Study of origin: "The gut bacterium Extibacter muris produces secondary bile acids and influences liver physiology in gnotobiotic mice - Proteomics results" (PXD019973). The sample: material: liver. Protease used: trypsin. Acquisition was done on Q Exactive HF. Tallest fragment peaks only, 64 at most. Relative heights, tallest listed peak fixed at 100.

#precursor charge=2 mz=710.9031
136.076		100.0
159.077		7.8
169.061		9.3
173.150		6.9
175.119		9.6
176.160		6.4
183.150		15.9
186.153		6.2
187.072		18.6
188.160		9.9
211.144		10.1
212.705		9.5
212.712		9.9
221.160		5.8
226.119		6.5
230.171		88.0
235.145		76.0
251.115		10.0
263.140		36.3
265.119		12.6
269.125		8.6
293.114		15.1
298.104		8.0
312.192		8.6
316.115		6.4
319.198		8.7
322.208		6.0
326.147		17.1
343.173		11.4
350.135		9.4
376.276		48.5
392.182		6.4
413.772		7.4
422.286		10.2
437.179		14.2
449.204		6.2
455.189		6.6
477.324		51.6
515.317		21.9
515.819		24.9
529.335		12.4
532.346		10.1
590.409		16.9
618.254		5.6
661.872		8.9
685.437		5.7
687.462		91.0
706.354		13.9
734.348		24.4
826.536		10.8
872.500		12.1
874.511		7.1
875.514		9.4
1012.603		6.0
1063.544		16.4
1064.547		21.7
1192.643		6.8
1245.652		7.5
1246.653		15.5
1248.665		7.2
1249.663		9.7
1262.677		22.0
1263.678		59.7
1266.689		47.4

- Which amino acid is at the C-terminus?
  The residue is lysine (K).

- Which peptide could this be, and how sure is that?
  1) VYEGERPLTK[+229.1629], 99%

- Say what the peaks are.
  imm(Y): 136.076
internal EG-CO: 159.077
internal EG-H2O: 169.061
internal PL-CO: 183.150
internal EG: 187.072
internal PL: 211.144
tag ion: 230.171
a2: 235.145
b2: 263.140
internal YE-CO: 265.119
internal YE: 293.114
internal EGE-H2O: 298.104
internal PLT: 312.192
internal EGE: 316.115
internal GER: 343.173
internal YEG: 350.135
y1: 376.276
b3: 392.182
y5-NH3(2+): 413.772
y5(2+): 422.286
b4: 449.204
y2: 477.324
y7(2+): 515.317
y7(2+) M+1: 515.819
y3: 590.409
y4: 687.462
a6: 706.354
b6: 734.348
y5-NH3: 826.536
y7-NH3: 1012.603